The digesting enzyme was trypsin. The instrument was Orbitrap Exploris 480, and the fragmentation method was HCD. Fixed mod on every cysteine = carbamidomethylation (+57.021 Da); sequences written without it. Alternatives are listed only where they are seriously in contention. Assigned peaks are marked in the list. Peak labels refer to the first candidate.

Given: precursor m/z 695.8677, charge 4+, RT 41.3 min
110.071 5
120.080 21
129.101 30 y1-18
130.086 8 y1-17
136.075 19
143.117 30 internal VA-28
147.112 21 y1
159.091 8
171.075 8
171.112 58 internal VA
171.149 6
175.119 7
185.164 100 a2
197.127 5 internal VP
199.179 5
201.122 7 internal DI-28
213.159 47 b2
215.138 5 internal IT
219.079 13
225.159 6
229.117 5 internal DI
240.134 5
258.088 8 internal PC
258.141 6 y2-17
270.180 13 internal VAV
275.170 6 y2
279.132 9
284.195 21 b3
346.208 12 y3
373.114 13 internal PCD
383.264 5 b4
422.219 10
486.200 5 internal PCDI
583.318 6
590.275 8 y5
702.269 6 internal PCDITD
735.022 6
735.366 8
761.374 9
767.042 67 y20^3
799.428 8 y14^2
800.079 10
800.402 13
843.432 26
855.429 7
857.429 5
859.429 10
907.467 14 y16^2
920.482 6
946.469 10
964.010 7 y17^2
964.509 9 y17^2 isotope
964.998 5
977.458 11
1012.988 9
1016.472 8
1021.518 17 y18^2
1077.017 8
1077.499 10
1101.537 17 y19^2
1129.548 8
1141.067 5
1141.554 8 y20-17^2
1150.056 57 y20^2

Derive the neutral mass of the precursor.
It is 2779.442 Da, since (m/z − 1.00728) × 4 gives that value.

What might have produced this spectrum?
LVAVVPCDITDKVRPLGEIDEDAQK
Probability correct: 99%

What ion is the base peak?
Peak at m/z 185.164, assigned a2: the first 2 residues (LV), charge 1+, minus CO.

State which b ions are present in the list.
b2, b3 and b4.